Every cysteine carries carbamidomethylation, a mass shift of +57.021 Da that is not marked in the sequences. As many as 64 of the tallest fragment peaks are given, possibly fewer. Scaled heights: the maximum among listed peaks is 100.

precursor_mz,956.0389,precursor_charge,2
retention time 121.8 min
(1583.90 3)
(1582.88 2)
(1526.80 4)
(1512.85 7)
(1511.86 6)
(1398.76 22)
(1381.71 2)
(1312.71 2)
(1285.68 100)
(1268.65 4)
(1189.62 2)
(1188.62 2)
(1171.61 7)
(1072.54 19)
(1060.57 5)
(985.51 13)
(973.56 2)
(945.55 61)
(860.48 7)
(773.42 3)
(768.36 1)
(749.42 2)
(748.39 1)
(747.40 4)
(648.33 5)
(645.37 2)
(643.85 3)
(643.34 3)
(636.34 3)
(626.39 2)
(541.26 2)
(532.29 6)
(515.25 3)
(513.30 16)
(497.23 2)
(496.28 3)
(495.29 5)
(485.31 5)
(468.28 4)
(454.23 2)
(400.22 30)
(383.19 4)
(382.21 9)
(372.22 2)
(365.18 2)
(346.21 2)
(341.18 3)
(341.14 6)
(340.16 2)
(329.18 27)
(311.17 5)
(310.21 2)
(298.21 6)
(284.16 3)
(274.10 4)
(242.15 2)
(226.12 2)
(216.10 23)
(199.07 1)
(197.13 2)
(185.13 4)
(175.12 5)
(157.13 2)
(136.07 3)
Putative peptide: SQLAIIPQDPVLFAGSVR
Certainty: 0.99
Modified residues: none
Molecular formula: C87H143N23O25
Calculated mass: 1910.0625 Da
Precursor mass error: +0.4 ppm
Explained intensity: 79%
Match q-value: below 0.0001
Protein's organism: Mytilus edulis
Neutral mass: 1910.063 Da
Order not fixed by the main ion series: S1-Q2, P10-V11, F13-V17
Fragment assignments: 1285.68 [y12], 945.55 [y9], 400.22 [b4], 329.18 [b3], 216.10 [b2], 1398.76 [y13], 513.30 [b5], 382.21 [b4-H2O], 1512.85 [y14 isotope], 1171.61 [y11-NH3], 298.21 [int(LAI)], 1511.86 [y14], 341.14 [int(PQD)], 1060.57 [y10], 485.31 [a5], 175.12 [y1], 495.29 [b5-H2O], 311.17 [b3-H2O], 383.19 [b4-NH3], 185.13 [int(LA)], 1268.65 [y12-NH3], 496.28 [b5-NH3], 643.85 [y12²⁺ isotope], 643.34 [y12²⁺], 636.34 [y6], 1583.90 [y15 isotope], 1582.88 [y15], 454.23 [int(IPQD)], 242.15 [int(QL)], 372.22 [a4], 749.42 [y7], 226.12 [int(PQ)], 626.39 [b6], 157.13 [int(LA-CO)], 1189.62 [y11 isotope], 1188.62 [y11], 310.21 [int(PVL)], 197.13 [int(PV)], 199.07 [b2-NH3]

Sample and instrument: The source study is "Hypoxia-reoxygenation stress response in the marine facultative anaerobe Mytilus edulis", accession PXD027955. Sampled organism(s): Mytilus edulis. Conditions of this sample: material: digestive gland mitochondria; extract: phosphoprotein enrichment; treatment: normoxic control. Enzyme used for proteolysis: trypsin. Spectra were acquired on Q Exactive.